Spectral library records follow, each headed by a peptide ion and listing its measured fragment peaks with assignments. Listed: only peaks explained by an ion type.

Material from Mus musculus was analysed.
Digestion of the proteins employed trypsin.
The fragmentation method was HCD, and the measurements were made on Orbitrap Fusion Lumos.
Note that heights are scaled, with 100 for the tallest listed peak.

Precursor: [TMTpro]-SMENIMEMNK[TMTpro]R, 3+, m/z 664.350
175.119 62 y1
305.214 56 intact tag
392.248 37 b1
426.755 34 y4(2+)
523.287 25 b2
652.330 32 b3
670.360 25 y8(2+)
704.439 17 y3-17
766.373 100 b4
800.409 22 y10(2+)
852.509 23 y4
879.457 45 b5
981.547 27 y5
1112.589 55 y6
1139.539 28 b7
1339.717 25 y8
Confidence in the match: confident, 99%

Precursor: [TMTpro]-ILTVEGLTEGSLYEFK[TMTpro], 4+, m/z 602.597
102.055 25 imm(E)
120.081 59 imm(F)
136.076 56 imm(Y)
305.216 16 intact tag
418.299 26 b1
451.320 100 y1
531.381 19 b2
598.390 79 y2
614.420 49 b3-18
632.430 50 b3
713.490 17 b4-18
727.433 37 y3
731.498 34 b4
860.537 20 b5
890.495 30 y4
917.562 34 b6
Confidence in the match: confident, 99%

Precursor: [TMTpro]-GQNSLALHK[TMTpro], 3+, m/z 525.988
110.071 35 imm(H)
251.150 4 int. LH
294.693 71 y2(2+)
305.214 17 intact tag
351.236 8 y3(2+)
362.236 8 b1
386.753 5 y4(2+)
451.320 100 y1
462.301 4 a2
490.296 17 b2
519.984 5 precursor-18(3+)
563.323 5 b8(2+)
570.367 4 y2-18
588.380 73 y2
604.339 26 b3
663.378 6 a4
673.359 21 b4-18
691.370 61 b4
701.464 22 y3
772.501 21 y4
776.457 8 a5
804.455 29 b5
858.466 4 b6-17
875.491 57 b6
885.579 3 y5
988.575 19 b7
Confidence in the match: confident, 99%

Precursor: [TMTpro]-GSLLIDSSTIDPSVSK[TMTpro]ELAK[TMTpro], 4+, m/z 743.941
185.092 3 int. PS
203.066 4 int. DS
229.119 11 int. ID
305.215 5 intact tag
342.202 5 int. LID
449.268 8 b2
451.320 20 y1
522.358 26 y2
522.995 4 y9(3+)
562.353 47 b3
598.897 7 y5(2+)
635.442 10 y3
642.414 22 y6(2+)
647.440 4 a4
649.385 4 int. SK[TMTpro]E
675.437 97 b4
691.948 6 y7(2+)
735.465 8 y8(2+)
764.486 10 y4
774.985 3 y9-18(2+)
783.990 100 y9(2+)
788.521 28 b5
841.504 35 y10(2+)
898.046 11 y11(2+)
903.548 22 b6
932.537 6 int. PSVSK[TMTpro]E
948.572 6 y12(2+)
990.579 10 b7
1059.603 6 b8-18
1077.611 4 b8
1160.650 15 b9-18
1178.659 3 b9
1283.819 3 y6
1406.775 6 b11
Confidence in the match: confident, 99%

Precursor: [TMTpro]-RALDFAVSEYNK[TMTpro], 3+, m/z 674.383
102.055 10 imm(E)
120.081 20 imm(F)
136.076 41 imm(Y)
217.082 11 int. SE
305.214 42 intact tag
323.224 22 b3(2+)
380.735 100 b4(2+)
451.320 83 y1
454.270 23 b5(2+)
489.788 52 b6(2+)
539.323 29 b7(2+)
565.363 60 y2
582.839 21 b8(2+)
638.352 12 b9-18(2+)
638.856 17 b9-18(2+) 13C
647.360 29 b9(2+)
728.427 35 y3
728.894 10 b10(2+)
743.438 18 b4-17
760.465 42 b4
857.468 12 y4
944.502 41 y5
961.543 12 b6-17
978.574 27 b6
1049.649 22 a7
1077.636 14 b7
1265.715 13 a9
1293.715 13 b9
Confidence in the match: confident, 99%